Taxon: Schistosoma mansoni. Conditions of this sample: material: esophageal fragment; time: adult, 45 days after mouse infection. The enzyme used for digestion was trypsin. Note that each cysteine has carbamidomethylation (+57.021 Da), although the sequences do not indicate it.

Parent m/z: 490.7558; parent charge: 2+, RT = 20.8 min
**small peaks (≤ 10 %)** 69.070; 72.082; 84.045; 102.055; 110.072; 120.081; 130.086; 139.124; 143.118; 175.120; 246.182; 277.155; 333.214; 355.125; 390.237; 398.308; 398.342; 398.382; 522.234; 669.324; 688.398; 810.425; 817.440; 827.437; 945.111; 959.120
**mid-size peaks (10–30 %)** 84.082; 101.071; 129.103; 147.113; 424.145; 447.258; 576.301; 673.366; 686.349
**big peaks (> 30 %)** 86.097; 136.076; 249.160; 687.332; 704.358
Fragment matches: immonium V at 72.082, immonium E-H2O at 84.045, immonium K-NH3 at 84.082, immonium L/I at 86.097, immonium Q at 101.071, immonium E at 102.055, y1-H2O at 129.103, y1-NH3 at 130.086, immonium Y at 136.076, y1 at 147.113, y2 at 246.182, a2 at 249.160, b2 at 277.155, y3 at 333.214, y4 at 390.237, y5 at 447.258, y6 at 576.301, y7-H2O at 686.349, y7-NH3 at 687.332, y7 at 704.358, y8 at 817.440
Peptide call: YIQEGGSVK (99%)
Explained intensity: 86%; Backbone bonds with an ion: 8 of 8; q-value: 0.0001; Precursor neutral mass: 979.497 Da; Residues the ladder does not order: none